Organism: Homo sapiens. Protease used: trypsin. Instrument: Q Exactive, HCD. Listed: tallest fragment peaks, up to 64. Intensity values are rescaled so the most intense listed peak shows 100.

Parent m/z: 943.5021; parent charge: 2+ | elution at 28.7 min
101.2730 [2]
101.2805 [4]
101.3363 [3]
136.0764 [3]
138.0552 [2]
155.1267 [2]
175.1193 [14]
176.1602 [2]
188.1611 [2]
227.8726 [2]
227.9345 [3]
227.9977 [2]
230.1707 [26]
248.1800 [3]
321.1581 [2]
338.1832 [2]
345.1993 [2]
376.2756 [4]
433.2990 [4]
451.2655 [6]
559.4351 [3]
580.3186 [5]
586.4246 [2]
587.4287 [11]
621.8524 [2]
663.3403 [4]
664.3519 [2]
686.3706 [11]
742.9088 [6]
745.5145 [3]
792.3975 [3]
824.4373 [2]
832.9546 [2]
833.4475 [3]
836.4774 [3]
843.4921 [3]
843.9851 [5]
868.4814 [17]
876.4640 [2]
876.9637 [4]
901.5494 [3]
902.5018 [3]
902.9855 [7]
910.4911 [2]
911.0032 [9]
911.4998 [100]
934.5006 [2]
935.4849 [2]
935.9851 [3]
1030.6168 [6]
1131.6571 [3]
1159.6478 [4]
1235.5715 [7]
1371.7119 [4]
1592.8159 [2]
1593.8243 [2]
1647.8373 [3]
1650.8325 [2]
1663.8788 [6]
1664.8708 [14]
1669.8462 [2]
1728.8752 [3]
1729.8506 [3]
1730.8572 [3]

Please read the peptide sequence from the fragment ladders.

Precursor neutral mass is 1884.990 Da (m/z 943.5021, charge state 2+).

For the y series, read from the C-terminus and start from water plus a proton (19.018):
y1 175.1193: +156.1015 = R
y2 338.1832: +163.0639 = Y
y3 451.2655: +113.0823 = L/I
y4 580.3186: +129.0531 = E
Delta mass, final y ion to intact peptide (MH+): 1305.68 = an open gap

b series, N-terminal residue first, counted from a proton (1.007):
b1 587.4287: +586.4214 = K(+229.16) with the terminal +229.16
b3 901.5494: +314.1207 = tentatively Q + W, order unknown
b5 1159.6478: +258.0984 = possibly E + E

Given the precursor mass, the b ion at 1159.6478 and the y ion at 580.3186 break bonds that are 147.04 apart: M(+15.99)

Combined: [+229.1629]-K[+229.1629][314.1207][258.0984]M[+15.9949]ELYR. These steps give only the mass of each gap. I and L are not distinguished.

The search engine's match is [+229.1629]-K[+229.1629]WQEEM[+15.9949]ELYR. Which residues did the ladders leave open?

314.1207 Da is WQ, whose residues add up to 314.138.
258.0984 Da is EE, whose residues add up to 258.085.
Its calculated mass is 1884.981 Da, and the precursor gives 1884.990.

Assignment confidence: very high, 99%
Peak labels: precursor-CH4SO^2+ = 911.4998; cleaved tag = 230.1707; y1 = 175.1193; b1 = 587.4287; y9-CH4SO = 1235.5715; y3 = 451.2655; b4 = 1030.6168; y4 = 580.3186; b5 = 1159.6478; immonium Y = 136.0764; a1 = 559.4351; a5 = 1131.6571; a2 = 745.5145; b3 = 901.5494; y2 = 338.1832; y2-NH3 = 321.1581; precursor-H2O^2+ = 934.5006